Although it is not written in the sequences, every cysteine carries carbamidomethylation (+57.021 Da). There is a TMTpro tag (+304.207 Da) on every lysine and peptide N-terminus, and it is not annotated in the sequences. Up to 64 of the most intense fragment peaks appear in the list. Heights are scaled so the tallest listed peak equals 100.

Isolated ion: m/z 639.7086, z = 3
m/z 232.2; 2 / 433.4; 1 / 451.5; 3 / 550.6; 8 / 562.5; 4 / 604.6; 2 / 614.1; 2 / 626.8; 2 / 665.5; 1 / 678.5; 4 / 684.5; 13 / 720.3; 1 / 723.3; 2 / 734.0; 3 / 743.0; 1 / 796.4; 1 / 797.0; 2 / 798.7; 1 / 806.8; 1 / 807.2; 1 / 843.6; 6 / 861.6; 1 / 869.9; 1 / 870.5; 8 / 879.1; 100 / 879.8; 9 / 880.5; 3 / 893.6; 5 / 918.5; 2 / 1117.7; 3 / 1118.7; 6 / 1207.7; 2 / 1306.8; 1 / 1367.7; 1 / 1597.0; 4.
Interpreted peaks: [(684.5, "b6++"), (550.6, "y2+"), (678.5, "y6++"), (451.5, "y1+"), (614.1, "y5++")]
Candidate: QEEKEDVK 0.99
Molecular formula: C65[13C]21H144N14[15N]6O27; Monoisotopic mass: 1916.1036 Da; Bonds covered: 4 of 7; Residues whose order the peaks leave open: Q1-E2, K4-D6

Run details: This sample is of Mus musculus origin. Protein cleavage by trypsin. Acquisition: CID on Orbitrap Eclipse. Fragments were measured at unit resolution, so match them within 0.5 m/z.